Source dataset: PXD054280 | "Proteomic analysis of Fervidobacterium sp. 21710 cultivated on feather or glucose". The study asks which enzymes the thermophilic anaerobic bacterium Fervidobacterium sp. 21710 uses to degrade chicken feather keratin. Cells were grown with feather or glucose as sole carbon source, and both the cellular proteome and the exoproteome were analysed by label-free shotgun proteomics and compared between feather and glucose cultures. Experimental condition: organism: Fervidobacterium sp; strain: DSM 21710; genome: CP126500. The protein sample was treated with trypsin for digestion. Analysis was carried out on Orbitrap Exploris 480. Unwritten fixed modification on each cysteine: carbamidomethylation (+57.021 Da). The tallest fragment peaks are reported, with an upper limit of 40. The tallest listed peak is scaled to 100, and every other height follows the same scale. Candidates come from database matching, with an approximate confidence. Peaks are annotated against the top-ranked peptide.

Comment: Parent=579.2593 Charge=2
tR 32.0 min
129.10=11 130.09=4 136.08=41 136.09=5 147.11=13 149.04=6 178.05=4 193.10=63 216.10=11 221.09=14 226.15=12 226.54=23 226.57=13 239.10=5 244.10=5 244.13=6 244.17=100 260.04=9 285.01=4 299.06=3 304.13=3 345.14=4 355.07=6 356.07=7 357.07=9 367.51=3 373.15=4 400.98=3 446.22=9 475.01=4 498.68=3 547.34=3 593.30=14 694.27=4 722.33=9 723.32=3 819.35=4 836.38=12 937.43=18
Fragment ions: 129.10 y1-H2O; 130.09 y1-NH3; 136.08 immonium Y; 147.11 y1; 193.10 a2; 216.10 internal TN; 221.09 b2; 226.15 y2-H2O; 244.17 y2; 304.13 b3-H2O; 345.14 internal TNE; 446.22 y4; 722.33 y6; 819.35 y7-NH3; 836.38 y7; 937.43 y8
Likeliest peptide: GYTNEFSDPK - near certain
Modifications: none
Mass error: +0.3 ppm
Matched intensity: 69%
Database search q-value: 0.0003
Observed mass: 1156.504 Da